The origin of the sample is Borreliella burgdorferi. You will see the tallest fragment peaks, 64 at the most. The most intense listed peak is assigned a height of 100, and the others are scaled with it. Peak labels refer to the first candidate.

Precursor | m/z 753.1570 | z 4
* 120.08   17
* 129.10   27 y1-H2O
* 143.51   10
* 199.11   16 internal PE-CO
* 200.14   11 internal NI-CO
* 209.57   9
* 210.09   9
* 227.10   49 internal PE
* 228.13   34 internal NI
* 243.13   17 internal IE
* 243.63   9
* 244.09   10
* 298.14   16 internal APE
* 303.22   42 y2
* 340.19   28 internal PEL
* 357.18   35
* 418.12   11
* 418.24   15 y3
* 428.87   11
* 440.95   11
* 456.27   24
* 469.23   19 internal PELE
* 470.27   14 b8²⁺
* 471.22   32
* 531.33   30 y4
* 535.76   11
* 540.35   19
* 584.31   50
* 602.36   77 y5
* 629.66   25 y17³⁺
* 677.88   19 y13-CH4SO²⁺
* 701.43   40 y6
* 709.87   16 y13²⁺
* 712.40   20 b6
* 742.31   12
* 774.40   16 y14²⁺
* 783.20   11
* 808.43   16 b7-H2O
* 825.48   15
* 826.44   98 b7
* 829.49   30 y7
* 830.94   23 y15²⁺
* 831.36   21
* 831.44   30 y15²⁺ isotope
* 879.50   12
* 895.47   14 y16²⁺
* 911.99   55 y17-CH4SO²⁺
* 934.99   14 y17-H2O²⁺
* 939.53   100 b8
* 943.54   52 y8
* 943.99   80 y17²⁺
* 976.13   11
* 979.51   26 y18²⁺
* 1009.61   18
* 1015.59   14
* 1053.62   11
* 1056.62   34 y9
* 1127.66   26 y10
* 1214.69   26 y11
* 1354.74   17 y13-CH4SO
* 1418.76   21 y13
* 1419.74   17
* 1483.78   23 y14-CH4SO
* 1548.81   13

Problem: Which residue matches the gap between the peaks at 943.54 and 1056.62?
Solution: They sit 113.08 apart, and that matches leucine or isoleucine (L/I) (residue mass 113.08).

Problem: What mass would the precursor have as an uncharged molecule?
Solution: 3008.599 Da, i.e. (m/z − 1.00728) × 4.

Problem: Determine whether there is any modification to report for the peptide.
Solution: Yes, the peptide has acetylation on the N-terminus, deamidation on N4 and oxidation on M16.

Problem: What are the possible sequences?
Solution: {"(ac)-AIEN(deam)IKNIIAPELEGM(ox)SALNQVAIDRK": "probable", "(ac)-AIENIKN(deam)IIAPELEGM(ox)SALNQVAIDRK": "unlikely"}
The fragments leave the site open.

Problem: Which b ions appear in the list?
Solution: b6, b7 and b8.